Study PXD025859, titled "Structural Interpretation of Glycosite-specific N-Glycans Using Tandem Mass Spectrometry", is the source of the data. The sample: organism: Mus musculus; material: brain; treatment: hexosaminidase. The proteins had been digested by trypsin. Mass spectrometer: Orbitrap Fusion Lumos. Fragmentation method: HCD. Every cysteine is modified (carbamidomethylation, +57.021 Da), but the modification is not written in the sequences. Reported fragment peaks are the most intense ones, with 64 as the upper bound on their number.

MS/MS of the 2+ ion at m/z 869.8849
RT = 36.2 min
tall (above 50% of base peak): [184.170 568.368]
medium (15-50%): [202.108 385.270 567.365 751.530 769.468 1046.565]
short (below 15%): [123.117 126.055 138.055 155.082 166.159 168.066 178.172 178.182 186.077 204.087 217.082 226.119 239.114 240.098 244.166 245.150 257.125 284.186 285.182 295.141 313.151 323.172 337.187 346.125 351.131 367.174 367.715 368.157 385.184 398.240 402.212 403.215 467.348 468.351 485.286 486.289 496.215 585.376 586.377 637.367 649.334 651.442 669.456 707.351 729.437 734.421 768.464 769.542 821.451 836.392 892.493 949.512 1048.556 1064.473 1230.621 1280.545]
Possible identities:
* SEEISESESEETSAPK (90%)
Theoretical neutral mass: 1737.7428 Da | Bonds covered: 5 of 15 | From protein: Atrophin-1 (Atn1, O35126) | Residues: 73-88 | Protein's organism: Mus musculus | Precursor neutral mass: 1737.755 Da | Order not shown by the fragments: S1-E2, S5-E6, S7-A14, P15-K16
Peaks accounted for: 217.082 is b2; 244.166 is y2; 346.125 is b3; 1064.473 is y10; 1280.545 is y12